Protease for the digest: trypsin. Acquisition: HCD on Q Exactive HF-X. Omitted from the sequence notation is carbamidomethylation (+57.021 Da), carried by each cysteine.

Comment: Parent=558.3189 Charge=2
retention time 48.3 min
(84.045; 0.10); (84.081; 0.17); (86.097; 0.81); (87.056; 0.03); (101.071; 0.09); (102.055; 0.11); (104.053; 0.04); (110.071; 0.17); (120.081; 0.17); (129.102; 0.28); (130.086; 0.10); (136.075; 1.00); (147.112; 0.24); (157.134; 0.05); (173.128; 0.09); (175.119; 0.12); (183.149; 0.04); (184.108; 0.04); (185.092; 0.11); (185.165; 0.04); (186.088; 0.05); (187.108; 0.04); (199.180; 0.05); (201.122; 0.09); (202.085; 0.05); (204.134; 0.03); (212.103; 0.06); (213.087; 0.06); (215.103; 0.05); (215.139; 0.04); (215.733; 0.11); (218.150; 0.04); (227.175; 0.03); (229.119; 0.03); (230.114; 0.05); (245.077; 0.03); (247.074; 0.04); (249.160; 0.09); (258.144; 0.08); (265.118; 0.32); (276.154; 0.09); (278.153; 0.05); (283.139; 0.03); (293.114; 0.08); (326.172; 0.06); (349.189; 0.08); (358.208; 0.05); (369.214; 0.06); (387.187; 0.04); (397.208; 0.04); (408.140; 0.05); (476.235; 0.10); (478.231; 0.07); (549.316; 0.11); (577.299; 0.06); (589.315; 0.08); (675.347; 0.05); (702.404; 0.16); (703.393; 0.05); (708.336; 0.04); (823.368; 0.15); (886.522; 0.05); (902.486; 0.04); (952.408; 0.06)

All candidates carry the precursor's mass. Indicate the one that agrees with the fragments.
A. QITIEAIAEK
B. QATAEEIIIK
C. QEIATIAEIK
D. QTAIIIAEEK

Answer: D, QTAIIIAEEK.

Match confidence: secure, 99%
Peak assignments:
- 147.11: y1
- 276.15: y2
- 476.24: y4
- 589.32: y5
- 702.40: y6
- 886.52: y8
- 230.11: b2
- 129.10: y1-H2O
- 130.09: y1-NH3
- 258.14: y2-H2O
- 387.19: y3-H2O
- 212.10: b2-H2O
- 213.09: b2-NH3
- 283.14: b3-H2O
- 397.21: b4-NH3
- 101.07: a1
- 549.32: parent-H2O++
- 84.05: imm E-H2O
- 84.08: imm K-NH3
- 86.10: imm L/I
- 102.06: imm E
Probable co-eluting peptide: YEDMVEAMK, charge 2, m/z 558.24; its peaks: y2 278.15, b2 293.11, y3 349.19, b3 408.14, y4 478.23, y5 577.30, y6 708.34, y7 823.37, y8 952.41